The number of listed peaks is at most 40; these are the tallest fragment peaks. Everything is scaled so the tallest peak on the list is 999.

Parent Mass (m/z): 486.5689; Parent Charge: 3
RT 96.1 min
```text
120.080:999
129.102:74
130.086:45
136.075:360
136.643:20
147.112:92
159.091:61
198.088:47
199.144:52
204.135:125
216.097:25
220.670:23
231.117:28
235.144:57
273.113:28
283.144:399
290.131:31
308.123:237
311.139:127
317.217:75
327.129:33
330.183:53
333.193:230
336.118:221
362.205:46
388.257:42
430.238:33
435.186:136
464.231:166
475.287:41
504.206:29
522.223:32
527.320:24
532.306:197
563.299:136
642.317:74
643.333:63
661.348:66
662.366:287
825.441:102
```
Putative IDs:
1. [Carbamidomethyl]-DYVSQFEGSALGK (tentative)
Neutral mass: 1456.685 Da
Marked peaks:
```text
120.080:999 F immonium
129.102:74 y1-H2O
130.086:45 y1-NH3
136.075:360 Y immonium
136.643:20 ?
147.112:92 y1
159.091:61 ?
198.088:47 SQ-H2O internal
199.144:52 ?
204.135:125 y2
216.097:25 SQ internal
220.670:23 ?
231.117:28 ?
235.144:57 ?
273.113:28 ?
283.144:399 ?
290.131:31 ?
308.123:237 a2
311.139:127 ?
317.217:75 y3
327.129:33 ?
330.183:53 ?
333.193:230 ?
336.118:221 b2
362.205:46 ?
388.257:42 y4
430.238:33 ?
435.186:136 b3
464.231:166 ?
475.287:41 y5
504.206:29 b4-H2O
522.223:32 b4
527.320:24 ?
532.306:197 y6
563.299:136 ?
642.317:74 ?
643.333:63 y12++
661.348:66 y7
662.366:287 ?
825.441:102 ?
```

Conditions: The sample was sourced from Homo sapiens. Recorded for this sample: material: L-PRF conditioned medium; extract: conditioned medium, 3 kDa ultrafiltration. Digestion enzyme: trypsin. The spectra come from LTQ Orbitrap Elite, and fragmentation was by HCD.